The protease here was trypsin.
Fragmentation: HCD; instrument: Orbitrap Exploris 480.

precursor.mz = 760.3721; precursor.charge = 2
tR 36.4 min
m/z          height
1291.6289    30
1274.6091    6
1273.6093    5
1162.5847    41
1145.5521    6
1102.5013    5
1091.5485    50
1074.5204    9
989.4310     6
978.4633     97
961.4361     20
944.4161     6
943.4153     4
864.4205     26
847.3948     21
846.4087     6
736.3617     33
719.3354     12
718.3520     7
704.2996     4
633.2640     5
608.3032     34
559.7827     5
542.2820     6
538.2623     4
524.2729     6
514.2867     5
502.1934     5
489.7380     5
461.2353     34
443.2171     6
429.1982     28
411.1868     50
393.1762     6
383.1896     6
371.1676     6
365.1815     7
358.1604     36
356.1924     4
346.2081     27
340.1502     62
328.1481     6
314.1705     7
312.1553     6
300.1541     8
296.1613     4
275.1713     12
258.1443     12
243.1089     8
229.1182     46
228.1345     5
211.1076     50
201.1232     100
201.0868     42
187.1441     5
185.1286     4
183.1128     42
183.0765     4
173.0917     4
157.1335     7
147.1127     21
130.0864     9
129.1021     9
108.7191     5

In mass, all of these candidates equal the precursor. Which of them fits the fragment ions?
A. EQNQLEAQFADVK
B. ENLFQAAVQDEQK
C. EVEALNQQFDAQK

The peptide is EVEALNQQFDAQK (C).

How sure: 99%
Ion assignments:
201.1232: a2
978.4633: y8
340.1502: b3-H2O
1091.5485: y9
211.1076: b2-H2O
411.1868: b4-H2O
229.1182: b2
201.0868: int. EA
1162.5847: y10
358.1604: b3
608.3032: y5
461.2353: y4
736.3617: y6
1291.6289: y11
429.1982: b4
346.2081: y3
864.4205: y7
147.1127: y1
847.3948: y7-NH3
961.4361: y8-NH3
719.3354: y6-NH3
275.1713: y2
258.1443: y2-NH3
1074.5204: y9-NH3
129.1021: y1-H2O
130.0864: y1-NH3
243.1089: int. NQ
300.1541: int. VEA
718.3520: y6-H2O
314.1705: int. EAL
157.1335: int. AL-CO
1274.6091: y11-NH3
524.2729: b5-H2O
542.2820: b5
371.1676: int. NQQ
846.4087: y7-H2O
1145.5521: y10-NH3
228.1345: int. LN
1273.6093: y11-H2O
514.2867: a5
489.7380: y8++
173.0917: int. EA-CO
183.0765: int. EA-H2O
296.1613: int. EAL-H2O
185.1286: int. AL
356.1924: int. LNQ